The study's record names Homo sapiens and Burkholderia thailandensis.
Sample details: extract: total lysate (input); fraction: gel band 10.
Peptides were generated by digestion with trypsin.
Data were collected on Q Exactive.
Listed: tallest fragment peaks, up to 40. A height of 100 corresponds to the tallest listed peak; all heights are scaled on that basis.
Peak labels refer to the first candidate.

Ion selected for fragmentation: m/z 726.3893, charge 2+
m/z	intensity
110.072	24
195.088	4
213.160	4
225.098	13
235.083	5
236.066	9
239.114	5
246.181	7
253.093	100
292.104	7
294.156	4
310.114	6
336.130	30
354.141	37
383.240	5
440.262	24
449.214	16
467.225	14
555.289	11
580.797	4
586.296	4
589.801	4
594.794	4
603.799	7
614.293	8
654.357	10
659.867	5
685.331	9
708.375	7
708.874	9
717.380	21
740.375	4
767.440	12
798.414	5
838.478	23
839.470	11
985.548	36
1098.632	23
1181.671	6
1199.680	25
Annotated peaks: 246.18 = y(2)+ +VK, 383.24 = y(3)+ +H, 440.26 = y(4)+ +G, 555.29 = y(5)+ +D, 654.36 = y(6)+ +V, 767.44 = y(7)+ +L, 838.48 = y(8)+ +A, 985.55 = y(9)+ +F, 1098.63 = y(10)+ +L, 1199.68 = y(11)+ +T, 253.09 = b(2)+ +DH, 354.14 = b(3)+ +T, 467.23 = b(4)+ +L, 614.29 = b(5)+ +F, 685.33 = b(6)+ +A, 798.41 = b(7)+ +L, 603.80 = b(11)++, 1181.67 = y(11)-H2O+, 659.87 = y(12)-H2O++, 235.08 = b(2)-H2O+, 336.13 = b(3)-H2O+, 449.21 = b(4)-H2O+, 594.79 = b(11)-H2O++, 225.10 = a(2)+, 586.30 = a(5)+, 717.38 = p-H2O++, 195.09 = internal GH, 213.16 = internal LV, 239.11 = internal HT, 294.16 = internal GHV, 310.11 = internal DGH, 110.07 = Imm-H
Top hit: DHTLFALVDGHVK (99%)
Calculated monoisotopic mass: 1450.7569 Da; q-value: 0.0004; Protein match: Large ribosomal subunit protein bL27 (rpmA, Q2SZG1); Protein positions: 56-68; Observed mass: 1450.764 Da; Order not shown by the fragments: D1-H2, V12-K13